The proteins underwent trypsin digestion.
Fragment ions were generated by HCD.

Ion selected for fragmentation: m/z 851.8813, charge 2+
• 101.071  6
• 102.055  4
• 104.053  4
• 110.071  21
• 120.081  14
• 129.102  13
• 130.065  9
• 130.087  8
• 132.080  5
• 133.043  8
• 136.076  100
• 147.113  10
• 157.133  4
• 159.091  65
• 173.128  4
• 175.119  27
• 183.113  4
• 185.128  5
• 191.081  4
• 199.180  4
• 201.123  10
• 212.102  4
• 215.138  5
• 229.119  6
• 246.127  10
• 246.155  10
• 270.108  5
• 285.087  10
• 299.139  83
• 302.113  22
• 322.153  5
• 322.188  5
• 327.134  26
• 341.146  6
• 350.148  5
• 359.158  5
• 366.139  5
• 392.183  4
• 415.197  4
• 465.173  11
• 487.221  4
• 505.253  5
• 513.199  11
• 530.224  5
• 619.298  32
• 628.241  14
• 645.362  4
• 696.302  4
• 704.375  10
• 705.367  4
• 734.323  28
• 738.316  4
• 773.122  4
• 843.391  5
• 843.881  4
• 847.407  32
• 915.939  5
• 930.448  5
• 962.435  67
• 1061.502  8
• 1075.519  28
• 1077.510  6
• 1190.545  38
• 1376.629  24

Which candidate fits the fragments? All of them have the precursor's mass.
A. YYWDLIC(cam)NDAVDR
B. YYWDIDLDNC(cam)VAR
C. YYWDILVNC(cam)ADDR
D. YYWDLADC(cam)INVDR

Option B, YYWDIDLDNC(cam)VAR.

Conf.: 99%
Marked peaks:
133.04: imm. C(cam)
136.08: imm. Y
159.09: imm. W
175.12: y1
201.12: internal DI-CO
229.12: internal DI
246.16: y2
299.14: a2
302.11: internal WD
322.15: internal YW-CO
327.13: b2
350.15: internal YW
415.20: internal WDI
465.17: internal YWD
505.25: y4
530.22: internal WDID
619.30: y5
628.24: b4
734.32: y6
847.41: y7
962.44: y8
1075.52: y9
1190.55: y10
1376.63: y11